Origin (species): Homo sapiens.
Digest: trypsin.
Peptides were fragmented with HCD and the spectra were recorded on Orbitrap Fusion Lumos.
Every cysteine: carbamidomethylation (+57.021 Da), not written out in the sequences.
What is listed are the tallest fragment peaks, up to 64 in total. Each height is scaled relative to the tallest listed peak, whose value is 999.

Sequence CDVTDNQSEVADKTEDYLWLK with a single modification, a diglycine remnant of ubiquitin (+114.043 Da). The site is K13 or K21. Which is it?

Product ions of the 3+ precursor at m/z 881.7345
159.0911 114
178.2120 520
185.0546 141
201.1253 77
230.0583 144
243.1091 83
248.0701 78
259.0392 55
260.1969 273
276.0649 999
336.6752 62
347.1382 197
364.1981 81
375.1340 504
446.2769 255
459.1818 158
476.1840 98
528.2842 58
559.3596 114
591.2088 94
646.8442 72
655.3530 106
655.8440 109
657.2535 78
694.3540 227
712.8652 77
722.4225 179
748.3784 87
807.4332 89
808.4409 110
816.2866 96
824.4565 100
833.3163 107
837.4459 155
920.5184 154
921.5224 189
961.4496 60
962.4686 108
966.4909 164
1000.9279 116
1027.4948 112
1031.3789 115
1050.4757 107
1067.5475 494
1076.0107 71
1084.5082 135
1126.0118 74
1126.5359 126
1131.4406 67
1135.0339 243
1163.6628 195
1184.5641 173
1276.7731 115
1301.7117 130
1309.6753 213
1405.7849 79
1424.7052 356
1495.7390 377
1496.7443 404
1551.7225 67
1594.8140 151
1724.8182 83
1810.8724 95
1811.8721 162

The ion evidence from y(2) at 260.1969, y(3) at 446.2769 and y(8) at 1067.5475 matches a modified K13 and not a modification on K21. The peptide is CDVTDNQSEVADK[GG]TEDYLWLK, with the modification on K13.

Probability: 99%
Fragment annotation: 159.09 W immonium; 201.13 int(VT); 243.11 int(NQ); 248.07 a(2); 260.20 y(2); 276.06 b(2); 347.14 a(3); 375.13 b(3); 446.28 y(3); 459.18 int(TDNQ); 476.18 b(4); 559.36 y(4); 591.21 b(5); 655.35 y(9)^2; 712.87 y(10)^2; 722.42 y(5); 748.38 y(11)^2; 816.29 b(7)-NH3; 833.32 b(7); 837.45 y(6); 961.45 y(15)-NH3^2; 966.49 y(7); 1031.38 b(9)-H2O; 1067.55 y(8); 1076.01 y(17)-NH3^2; 1084.51 y(17)^2; 1126.01 y(18)-H2O^2; 1126.54 y(18)-NH3^2; 1131.44 b(10)-NH3; 1135.03 y(18)^2; 1184.56 y(19)^2; 1309.68 y(9); 1424.71 y(10); 1495.74 y(11); 1496.74 y(11) M+1; 1594.81 y(12); 1810.87 y(14); 1811.87 y(14) M+1